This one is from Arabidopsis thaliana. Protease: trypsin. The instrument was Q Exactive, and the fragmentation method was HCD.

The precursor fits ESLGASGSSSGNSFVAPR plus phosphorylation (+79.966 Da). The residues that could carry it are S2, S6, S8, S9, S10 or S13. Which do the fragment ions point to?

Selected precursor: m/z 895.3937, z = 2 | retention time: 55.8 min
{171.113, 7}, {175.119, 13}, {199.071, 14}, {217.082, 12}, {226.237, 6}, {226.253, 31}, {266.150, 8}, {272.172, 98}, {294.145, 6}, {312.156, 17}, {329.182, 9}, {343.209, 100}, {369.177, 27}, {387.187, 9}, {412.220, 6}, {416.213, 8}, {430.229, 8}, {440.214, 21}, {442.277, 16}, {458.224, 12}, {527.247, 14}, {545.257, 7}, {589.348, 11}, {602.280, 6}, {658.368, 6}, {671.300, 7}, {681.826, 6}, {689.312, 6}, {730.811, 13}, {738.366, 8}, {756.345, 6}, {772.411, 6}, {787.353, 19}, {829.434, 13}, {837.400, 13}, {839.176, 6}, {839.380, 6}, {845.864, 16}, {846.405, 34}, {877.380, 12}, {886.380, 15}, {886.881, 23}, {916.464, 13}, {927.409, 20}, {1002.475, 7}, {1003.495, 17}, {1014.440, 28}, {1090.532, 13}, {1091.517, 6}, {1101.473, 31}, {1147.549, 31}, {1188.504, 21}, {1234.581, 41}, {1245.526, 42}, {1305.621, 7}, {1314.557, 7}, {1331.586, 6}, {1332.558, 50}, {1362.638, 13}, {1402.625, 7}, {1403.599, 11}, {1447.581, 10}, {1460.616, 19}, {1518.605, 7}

The modification is placed on S13, which gives ESLGASGSSSGNS[Phospho]FVAPR. On the basis of y6+ at 756.345 and y8+ at 927.409, the site that fits is S13, not S10. For y6+ at 756.345, y8+ at 927.409 and y9+ at 1014.440, S13 gives a match and placement on S9 gives none. Judged by y8+ at 927.409, y9+ at 1014.440 and y10+ at 1101.473, the fit is to S13 and not to S8.

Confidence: almost certain
Ion assignments: internal LG at 171.113, y1+ at 175.119, b2-H2O+ at 199.071, b2+ at 217.082, y2+ at 272.172, b3-H2O+ at 312.156, internal SLGA at 329.182, y3+ at 343.209, b4-H2O+ at 369.177, b4+ at 387.187, a5+ at 430.229, b5-H2O+ at 440.214, y4+ at 442.277, b5+ at 458.224, b6-H2O+ at 527.247, b6+ at 545.257, y5+ at 589.348, b7+ at 602.280, y6-H3PO4+ at 658.368, b8-H2O+ at 671.300, y15-H3PO4++ at 681.826, b8+ at 689.312, y15++ at 730.811, y16-H3PO4++ at 738.366, y6+ at 756.345, y7-H3PO4+ at 772.411, y16++ at 787.353, y8-H3PO4+ at 829.434, parent-H3PO4++ at 846.405, parent-H2O++ at 886.380, parent-NH3++ at 886.881, y9-H3PO4+ at 916.464, y8+ at 927.409, y10-H3PO4+ at 1003.495, y9+ at 1014.440, y11-H3PO4+ at 1090.532, y10+ at 1101.473, y12-H3PO4+ at 1147.549, y11+ at 1188.504, y13-H3PO4+ at 1234.581, y12+ at 1245.526, y14-H3PO4+ at 1305.621, y13-H2O+ at 1314.557, y13+ at 1332.558, y15-H3PO4+ at 1362.638, y14+ at 1403.599, b15+ at 1447.581, y15+ at 1460.616, b16+ at 1518.605